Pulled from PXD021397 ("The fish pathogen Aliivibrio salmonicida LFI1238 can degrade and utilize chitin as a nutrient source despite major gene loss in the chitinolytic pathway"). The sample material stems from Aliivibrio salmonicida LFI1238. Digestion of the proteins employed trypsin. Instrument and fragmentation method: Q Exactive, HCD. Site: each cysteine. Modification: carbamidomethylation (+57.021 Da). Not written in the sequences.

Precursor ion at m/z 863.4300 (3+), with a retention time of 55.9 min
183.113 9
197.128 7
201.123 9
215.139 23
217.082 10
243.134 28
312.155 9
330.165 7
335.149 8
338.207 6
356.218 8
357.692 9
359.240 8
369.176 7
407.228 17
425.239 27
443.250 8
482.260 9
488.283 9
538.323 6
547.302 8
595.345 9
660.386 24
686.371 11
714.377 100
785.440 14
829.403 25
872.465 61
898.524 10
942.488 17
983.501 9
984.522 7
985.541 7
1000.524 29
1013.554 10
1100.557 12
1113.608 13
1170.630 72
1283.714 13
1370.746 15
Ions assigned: y3 +AIR 359.24; y4 +E 488.28; y6 +PE 714.38; y6^2 357.69; y7 +D 829.40; y8 +L 942.49; y10 +GT 1100.56; b2 +TD 217.08; b3 +L 330.17; b6 +DKL 686.37; b7 +V 785.44; b8 +I 898.52; b9 +D 1013.55; b3-H2O 312.16
Peptide call: TDLDKLVIDMETNGTLDPEEAIR
ID confidence: confident, 99%
Modified residues: none
Chemical formula: C109H182N28O42S
Error: -0.2 ppm
Matched intensity: 36%
From protein: DNA-directed RNA polymerase subunit alpha (rpoA, B6EPU9)
Taxon: Aliivibrio salmonicida
Stretches of unproven order: T1-D2, D4-L6, M10-N13, G14-T15, P18-E19, A21-R23